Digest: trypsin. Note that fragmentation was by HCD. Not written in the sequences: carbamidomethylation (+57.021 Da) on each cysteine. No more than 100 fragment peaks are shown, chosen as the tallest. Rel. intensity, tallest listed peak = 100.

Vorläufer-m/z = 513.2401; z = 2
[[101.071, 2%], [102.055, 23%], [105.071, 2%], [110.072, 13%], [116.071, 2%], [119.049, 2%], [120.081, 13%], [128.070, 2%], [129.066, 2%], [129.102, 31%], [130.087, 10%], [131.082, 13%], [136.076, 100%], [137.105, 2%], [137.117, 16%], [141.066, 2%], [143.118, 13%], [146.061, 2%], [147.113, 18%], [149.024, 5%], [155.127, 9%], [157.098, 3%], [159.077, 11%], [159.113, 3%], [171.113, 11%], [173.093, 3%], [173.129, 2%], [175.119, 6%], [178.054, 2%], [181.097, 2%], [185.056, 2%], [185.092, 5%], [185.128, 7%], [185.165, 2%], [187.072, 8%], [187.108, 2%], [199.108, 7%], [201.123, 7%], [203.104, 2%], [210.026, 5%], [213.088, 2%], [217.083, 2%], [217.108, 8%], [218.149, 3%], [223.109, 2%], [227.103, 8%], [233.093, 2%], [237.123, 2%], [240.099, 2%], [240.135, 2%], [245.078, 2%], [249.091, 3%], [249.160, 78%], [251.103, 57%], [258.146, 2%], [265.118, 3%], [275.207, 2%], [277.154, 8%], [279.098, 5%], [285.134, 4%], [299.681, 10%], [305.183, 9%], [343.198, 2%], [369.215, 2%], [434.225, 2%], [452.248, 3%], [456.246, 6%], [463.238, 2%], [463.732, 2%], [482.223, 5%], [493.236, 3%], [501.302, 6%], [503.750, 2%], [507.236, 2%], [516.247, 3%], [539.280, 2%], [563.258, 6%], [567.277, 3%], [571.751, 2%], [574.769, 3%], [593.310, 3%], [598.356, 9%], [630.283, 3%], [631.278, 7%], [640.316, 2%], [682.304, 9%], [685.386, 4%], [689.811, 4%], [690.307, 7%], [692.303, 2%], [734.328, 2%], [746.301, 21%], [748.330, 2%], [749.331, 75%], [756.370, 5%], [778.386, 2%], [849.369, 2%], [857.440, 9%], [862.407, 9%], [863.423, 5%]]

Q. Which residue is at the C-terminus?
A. K, lysine.

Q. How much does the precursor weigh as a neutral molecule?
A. Subtract 1.00728 from the m/z and multiply the result by 2: 1024.466 Da.

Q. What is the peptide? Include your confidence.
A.
#1 YIGEEESAK, 0.90

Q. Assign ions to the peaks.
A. 147.113 [y1 +K] | 218.149 [y2 +A] | 305.183 [y3 +S] | 434.225 [y4 +E] | 692.303 [y6 +EE] | 749.331 [y7 +G] | 862.407 [y8 +I] | 277.154 [b2 +YI] | 129.102 [y1-H2O] | 130.087 [y1-NH3] | 201.123 [y2-NH3] | 249.160 [a2] | 102.055 [immonium E] | 136.076 [immonium Y]

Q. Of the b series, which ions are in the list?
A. b2.